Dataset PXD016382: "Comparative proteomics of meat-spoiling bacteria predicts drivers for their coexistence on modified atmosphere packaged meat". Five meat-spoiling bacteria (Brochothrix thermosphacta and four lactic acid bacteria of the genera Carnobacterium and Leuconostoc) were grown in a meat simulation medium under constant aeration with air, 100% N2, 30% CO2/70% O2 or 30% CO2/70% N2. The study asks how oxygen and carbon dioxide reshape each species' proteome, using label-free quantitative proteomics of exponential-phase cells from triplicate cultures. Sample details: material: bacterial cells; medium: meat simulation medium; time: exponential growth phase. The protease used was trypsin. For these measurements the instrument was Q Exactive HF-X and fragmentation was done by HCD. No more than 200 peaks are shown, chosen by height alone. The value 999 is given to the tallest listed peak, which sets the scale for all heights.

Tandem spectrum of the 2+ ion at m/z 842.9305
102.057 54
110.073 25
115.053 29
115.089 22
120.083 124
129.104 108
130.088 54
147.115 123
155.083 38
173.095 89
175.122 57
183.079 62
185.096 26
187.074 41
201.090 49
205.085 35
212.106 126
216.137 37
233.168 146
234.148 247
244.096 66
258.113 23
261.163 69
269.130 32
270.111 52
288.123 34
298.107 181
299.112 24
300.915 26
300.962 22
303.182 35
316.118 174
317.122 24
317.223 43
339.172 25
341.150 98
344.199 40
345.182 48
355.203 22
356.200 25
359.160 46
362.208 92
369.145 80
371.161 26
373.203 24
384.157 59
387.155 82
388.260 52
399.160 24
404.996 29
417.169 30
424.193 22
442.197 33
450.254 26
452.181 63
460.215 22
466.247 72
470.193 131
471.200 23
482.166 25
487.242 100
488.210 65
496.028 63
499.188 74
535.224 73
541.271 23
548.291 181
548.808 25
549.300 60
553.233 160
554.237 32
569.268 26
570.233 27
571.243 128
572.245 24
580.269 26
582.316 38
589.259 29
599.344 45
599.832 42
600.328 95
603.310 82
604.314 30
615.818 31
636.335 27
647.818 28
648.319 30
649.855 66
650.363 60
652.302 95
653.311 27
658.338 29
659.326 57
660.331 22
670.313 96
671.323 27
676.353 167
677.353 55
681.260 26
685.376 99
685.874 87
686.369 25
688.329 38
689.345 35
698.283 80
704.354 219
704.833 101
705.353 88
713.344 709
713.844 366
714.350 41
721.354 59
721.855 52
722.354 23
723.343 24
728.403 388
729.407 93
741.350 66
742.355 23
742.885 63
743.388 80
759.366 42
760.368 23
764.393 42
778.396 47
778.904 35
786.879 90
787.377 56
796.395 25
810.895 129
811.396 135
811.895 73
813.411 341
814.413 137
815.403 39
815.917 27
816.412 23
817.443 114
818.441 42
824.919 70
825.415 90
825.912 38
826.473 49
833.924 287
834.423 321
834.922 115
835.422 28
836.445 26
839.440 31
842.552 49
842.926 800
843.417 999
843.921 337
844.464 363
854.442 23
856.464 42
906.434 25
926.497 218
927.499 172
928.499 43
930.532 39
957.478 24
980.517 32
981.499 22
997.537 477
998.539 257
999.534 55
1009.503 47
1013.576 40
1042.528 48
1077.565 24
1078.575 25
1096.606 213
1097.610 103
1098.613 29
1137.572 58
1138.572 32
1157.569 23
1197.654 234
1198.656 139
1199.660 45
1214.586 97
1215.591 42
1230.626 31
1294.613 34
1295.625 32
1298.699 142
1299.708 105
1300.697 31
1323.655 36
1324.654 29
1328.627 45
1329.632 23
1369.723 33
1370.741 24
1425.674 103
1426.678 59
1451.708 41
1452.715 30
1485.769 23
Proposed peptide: EADATTVALHQWQSK (confidence 99%)
PTMs: none; Elemental formula: C73H113N21O25; Precursor error: +14.7 ppm; Explained intensity: 46%; From protein: Chromosome partition protein Smc (smc, A0A2X0QQ28); Order not shown by the fragments: E1-A2
Fragment ions: 102.057 = a1, 110.073 = imm H, 129.104 = y1-H2O, 130.088 = y1-NH3, 147.115 = y1, 173.095 = a2, 183.079 = b2-H2O, 187.074 = AD internal, 201.090 = b2, 216.137 = y2-H2O, 234.148 = y2, 258.113 = ADA internal, 288.123 = a3, 298.107 = b3-H2O, 299.112 = b3-H2O 13C, 316.118 = b3, 317.122 = b3 13C, 344.199 = y3-H2O, 345.182 = y3-NH3, 359.160 = a4, 362.208 = y3, 369.145 = b4-H2O, 387.155 = b4, 450.254 = ALHQ internal, 470.193 = b5-H2O, 471.200 = b5-H2O 13C, 488.210 = b5, 548.291 = y4, 548.808 = y9²⁺, 571.243 = b6-H2O, 572.245 = b6-H2O 13C, 580.269 = HQWQ internal, 589.259 = b6, 649.855 = y11²⁺, 650.363 = y11²⁺ 13C, 658.338 = y5-H2O, 659.326 = y5-NH3, 660.331 = a7, 670.313 = b7-H2O, 676.353 = y5, 677.353 = y5 13C, 685.376 = y12²⁺, 685.874 = y12²⁺ 13C, 686.369 = y12²⁺ 13C2, 688.329 = b7, 741.350 = b8-H2O, 742.355 = b8-H2O 13C, 742.885 = y13²⁺, 743.388 = y13²⁺ 13C, 759.366 = b8, 760.368 = b8 13C, 813.411 = y6, 814.413 = y6 13C, 833.924 = precursor-H2O²⁺, 834.423 = precursor-NH3²⁺, 834.922 = precursor-NH3²⁺ 13C, 835.422 = precursor-NH3²⁺ 13C2, 842.926 = precursor²⁺, 854.442 = b9-H2O, 926.497 = y7, 980.517 = y8-NH3, 997.537 = y8, 998.539 = y8 13C, 999.534 = y8 13C2, 1009.503 = b10, 1096.606 = y9, 1097.610 = y9 13C, 1098.613 = y9 13C2, 1137.572 = b11, 1138.572 = b11 13C, 1197.654 = y10, 1198.656 = y10 13C, 1199.660 = y10 13C2, 1298.699 = y11, 1299.708 = y11 13C, 1323.655 = b12, 1324.654 = b12 13C, 1451.708 = b13, 1452.715 = b13 13C
Probably mixed in: IFPNGDDAQPNEAGLK [z=2] - 261.163 = b2, 317.223 = y3, 388.260 = y4, 728.403 = y7, 856.464 = y8, 927.499 = y9, 1042.528 = y10, 1214.586 = y12, 1328.627 = y13, 1425.674 = y14